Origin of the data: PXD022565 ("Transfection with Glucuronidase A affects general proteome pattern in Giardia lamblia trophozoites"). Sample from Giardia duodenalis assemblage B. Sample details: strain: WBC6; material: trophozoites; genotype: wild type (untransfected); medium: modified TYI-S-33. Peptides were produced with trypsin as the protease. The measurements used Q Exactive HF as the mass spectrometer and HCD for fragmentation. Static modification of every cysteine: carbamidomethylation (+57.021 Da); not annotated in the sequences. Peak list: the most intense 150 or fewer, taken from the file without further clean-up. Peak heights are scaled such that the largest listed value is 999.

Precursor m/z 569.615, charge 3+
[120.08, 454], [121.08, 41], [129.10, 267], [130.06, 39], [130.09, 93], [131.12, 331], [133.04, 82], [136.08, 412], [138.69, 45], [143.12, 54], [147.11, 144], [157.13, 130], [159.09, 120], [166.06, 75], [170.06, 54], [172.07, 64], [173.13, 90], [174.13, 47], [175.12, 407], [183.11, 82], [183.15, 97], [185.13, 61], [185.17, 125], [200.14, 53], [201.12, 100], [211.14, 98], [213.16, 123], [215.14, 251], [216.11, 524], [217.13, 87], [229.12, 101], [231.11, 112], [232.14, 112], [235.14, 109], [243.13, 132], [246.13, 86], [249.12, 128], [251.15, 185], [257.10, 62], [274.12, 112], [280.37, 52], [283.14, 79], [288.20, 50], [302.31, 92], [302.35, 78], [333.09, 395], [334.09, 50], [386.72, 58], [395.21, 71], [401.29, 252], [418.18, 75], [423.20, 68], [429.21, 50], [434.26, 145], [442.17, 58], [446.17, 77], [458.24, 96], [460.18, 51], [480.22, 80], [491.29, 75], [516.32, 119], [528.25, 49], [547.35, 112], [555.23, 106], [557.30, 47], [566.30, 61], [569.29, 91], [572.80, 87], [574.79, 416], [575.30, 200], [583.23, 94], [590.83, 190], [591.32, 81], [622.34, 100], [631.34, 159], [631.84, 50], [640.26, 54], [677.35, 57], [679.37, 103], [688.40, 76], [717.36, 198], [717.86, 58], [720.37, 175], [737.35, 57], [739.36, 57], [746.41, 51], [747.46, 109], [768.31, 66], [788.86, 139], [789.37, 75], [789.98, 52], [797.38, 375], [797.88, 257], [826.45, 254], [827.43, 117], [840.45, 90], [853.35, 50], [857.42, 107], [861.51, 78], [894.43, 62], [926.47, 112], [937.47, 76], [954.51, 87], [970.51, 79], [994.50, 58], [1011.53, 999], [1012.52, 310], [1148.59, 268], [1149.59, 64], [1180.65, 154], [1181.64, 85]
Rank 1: ICGDIHGQFYDLLR (prob. 99%)
Molecular formula: C76H115N21O22S; Calculated monoisotopic mass: 1705.8246 Da; Cleavages seen: 12 of 13; Protein match: Serine/threonine-protein phosphatase (QR46_2897, A0A132NSU6); Organism: Giardia duodenalis; Precursor neutral mass: 1705.823 Da
Peak annotations:
1011.53  y(8)+
120.08  Imm-F
574.79  y(9)++
136.08  Imm-Y
175.12  y(1)+
333.09  int. CGD
797.38  y(13)++
1012.52  y(8)+ 13C
1148.59  y(9)+
797.88  y(13)++ 13C
826.45  y(6)+
401.29  y(3)+
575.30  y(9)++ 13C
717.36  y(12)++
631.34  y(10)++
788.86  y(13)-NH3++
516.32  y(4)+
274.12  b(2)+
679.37  y(5)+
622.34  y(10)-H2O++
954.51  y(7)+
246.13  a(2)+
133.04  Imm-C(cam)
446.17  b(4)+
937.47  y(7)-NH3+
418.18  a(4)+
789.37  y(13)-NH3++ 13C
423.20  int. GDIH
1149.59  y(9)+ 13C
994.50  y(8)-NH3+
288.20  y(2)+
631.84  y(10)++ 13C
334.09  int. CGD 13C
121.08  Imm-F 13C
Another precursor seems to contribute: LENGIPILHYVPEGR (3+), giving y(2)+ 232.14, b(2)+ 243.13, y(4)+ 458.24, y(5)+ 557.30, y(6)+ 720.37, y(7)+ 857.42, y(8)+ 970.51, y(10)+ 1180.65